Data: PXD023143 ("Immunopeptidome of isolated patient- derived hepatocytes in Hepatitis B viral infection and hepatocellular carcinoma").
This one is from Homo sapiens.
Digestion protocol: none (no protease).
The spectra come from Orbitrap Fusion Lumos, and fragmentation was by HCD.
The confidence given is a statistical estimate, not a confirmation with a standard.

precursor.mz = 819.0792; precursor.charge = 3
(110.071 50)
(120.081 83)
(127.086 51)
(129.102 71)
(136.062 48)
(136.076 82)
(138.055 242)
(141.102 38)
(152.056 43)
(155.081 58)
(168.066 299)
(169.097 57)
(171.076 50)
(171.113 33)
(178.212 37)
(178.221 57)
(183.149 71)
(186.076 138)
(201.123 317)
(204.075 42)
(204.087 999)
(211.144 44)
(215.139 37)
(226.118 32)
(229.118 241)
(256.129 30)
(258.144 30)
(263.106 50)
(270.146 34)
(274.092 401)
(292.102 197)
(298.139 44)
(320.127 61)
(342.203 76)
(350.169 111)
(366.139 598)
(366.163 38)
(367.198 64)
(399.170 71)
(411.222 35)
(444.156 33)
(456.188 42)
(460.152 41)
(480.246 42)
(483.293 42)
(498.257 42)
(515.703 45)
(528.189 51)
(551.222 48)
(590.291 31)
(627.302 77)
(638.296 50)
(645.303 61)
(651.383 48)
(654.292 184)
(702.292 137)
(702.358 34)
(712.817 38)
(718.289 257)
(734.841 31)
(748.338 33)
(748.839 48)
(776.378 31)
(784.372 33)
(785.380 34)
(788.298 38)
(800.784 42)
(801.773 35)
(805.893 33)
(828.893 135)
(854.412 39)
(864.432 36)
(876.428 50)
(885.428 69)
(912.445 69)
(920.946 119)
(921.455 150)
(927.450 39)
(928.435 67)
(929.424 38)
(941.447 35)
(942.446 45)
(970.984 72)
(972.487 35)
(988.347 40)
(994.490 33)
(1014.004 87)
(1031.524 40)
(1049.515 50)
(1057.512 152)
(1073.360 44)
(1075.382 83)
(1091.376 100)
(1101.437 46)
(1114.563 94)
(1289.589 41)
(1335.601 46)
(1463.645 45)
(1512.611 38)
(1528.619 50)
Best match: DLLSSVALSGTNHEHDQPAHLTL - high, 90%
Precursor error: +0.8 ppm
Bonds covered: 10 of 22
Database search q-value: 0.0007
From protein: Electron transfer flavoprotein-ubiquinone oxidoreductase, mitochondrial (ETFDH, Q16134)
Taxon: Homo sapiens
Assignments: 110.071 = imm. H, 201.123 = a2, 215.139 = y2-18, 229.118 = b2, 258.144 = int(SVA), 342.203 = b3, 411.222 = b4-18, 483.293 = y4, 498.257 = b5-18, 651.383 = y6, 748.338 = y13-17^2+, 748.839 = y13-17^2+ isotope, 776.378 = y14-18^2+, 785.380 = y14^2+, 828.893 = y15^2+, 876.428 = y16-18^2+, 885.428 = y16^2+, 912.445 = y17-17^2+, 920.946 = y17^2+, 921.455 = y17^2+ isotope, 942.446 = b18-18^2+, 1014.004 = y19^2+, 1031.524 = y9, 1057.512 = y20^2+